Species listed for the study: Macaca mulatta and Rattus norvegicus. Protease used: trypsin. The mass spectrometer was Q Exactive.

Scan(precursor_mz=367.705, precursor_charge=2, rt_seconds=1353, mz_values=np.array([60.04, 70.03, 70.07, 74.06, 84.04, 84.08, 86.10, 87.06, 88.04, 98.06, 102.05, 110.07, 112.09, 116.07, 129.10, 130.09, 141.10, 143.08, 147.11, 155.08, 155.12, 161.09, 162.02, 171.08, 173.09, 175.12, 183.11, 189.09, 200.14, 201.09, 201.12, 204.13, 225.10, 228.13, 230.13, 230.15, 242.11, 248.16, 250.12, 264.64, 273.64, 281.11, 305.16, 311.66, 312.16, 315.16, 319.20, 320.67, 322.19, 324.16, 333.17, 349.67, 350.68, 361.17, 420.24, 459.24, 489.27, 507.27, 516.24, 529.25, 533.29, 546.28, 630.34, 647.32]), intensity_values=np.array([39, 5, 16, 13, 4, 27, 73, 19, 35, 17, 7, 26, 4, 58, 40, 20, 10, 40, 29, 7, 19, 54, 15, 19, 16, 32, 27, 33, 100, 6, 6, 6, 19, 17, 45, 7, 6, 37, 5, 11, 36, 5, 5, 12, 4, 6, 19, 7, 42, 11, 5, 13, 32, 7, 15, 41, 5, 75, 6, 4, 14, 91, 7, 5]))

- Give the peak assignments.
  147.11: y1
248.16: y2
319.20: y3
420.24: y4
507.27: y5
228.13: b2
315.16: b3
129.10: y1-H2O
130.09: y1-NH3
230.15: y2-H2O
489.27: y5-H2O
87.06: a1
200.14: a2
361.17: STAT internal
60.04: imm. S
74.06: imm. T
84.08: imm. K-NH3
86.10: imm. L/I

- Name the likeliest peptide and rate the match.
  NLSTATK
Match confidence: 0.98

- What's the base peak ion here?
  Assignment for m/z 200.14: a2, i.e. the first 2 residues (NL), charge 1+, minus CO.

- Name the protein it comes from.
  Prefoldin subunit 3 (EGK_21124, G7NSY7, Macaca mulatta), residues 189 to 195; the same sequence is also encoded elsewhere (other genes: 2).

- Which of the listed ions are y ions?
  y1, y2, y3, y4 and y5.